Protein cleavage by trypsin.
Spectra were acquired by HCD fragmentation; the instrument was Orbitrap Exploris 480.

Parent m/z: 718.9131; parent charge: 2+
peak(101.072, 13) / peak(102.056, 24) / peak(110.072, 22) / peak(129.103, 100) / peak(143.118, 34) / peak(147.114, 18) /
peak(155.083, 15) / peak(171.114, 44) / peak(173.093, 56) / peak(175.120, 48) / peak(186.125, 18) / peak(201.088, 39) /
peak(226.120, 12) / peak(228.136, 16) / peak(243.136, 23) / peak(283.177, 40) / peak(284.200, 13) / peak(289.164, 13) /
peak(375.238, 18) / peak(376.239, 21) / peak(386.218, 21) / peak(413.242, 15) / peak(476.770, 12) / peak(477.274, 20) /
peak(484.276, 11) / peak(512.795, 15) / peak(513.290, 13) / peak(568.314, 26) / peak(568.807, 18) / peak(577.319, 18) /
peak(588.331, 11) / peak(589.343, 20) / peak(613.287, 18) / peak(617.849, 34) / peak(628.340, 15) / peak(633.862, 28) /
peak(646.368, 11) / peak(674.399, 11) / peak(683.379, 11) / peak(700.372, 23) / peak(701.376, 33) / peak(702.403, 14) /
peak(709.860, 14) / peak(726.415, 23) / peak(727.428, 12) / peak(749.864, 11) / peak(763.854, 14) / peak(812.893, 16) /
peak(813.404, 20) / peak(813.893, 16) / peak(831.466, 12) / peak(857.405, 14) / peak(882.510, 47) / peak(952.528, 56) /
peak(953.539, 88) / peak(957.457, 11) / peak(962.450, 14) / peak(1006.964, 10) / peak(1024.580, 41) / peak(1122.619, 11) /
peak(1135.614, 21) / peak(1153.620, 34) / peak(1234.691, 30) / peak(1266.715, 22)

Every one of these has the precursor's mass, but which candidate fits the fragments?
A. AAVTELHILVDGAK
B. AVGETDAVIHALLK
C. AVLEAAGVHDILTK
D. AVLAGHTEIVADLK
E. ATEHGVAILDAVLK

C
How many b and y ions does each candidate match? 2 for A, 6 for B, 16 for C, 9 for D and 3 for E.

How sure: very high
Fragment annotation:
147.114 y(1)
726.415 y(6)
882.510 y(8)
953.539 y(9)
477.274 y(9)^2
1024.580 y(10)
512.795 y(10)^2
1153.620 y(11)
577.319 y(11)^2
1266.715 y(12)
633.862 y(12)^2
683.379 y(13)^2
171.114 b(2)
284.200 b(3)
413.242 b(4)
484.276 b(5)
129.103 y(1)-18
1135.614 y(11)-18
568.314 y(11)-18^2
568.807 y(11)-17^2
674.399 y(13)-18^2
143.118 a(2)
228.136 int AGV
102.056 immonium E
110.072 immonium H
Likely also present: AETDVVTISHHHFDHDAVQVLPGKPQVIEGPGR (5+), giving y(1) 175.120, b(2) 201.088, y(4) 386.218, y(6) 628.340, y(9) 952.528, y(12) 1234.691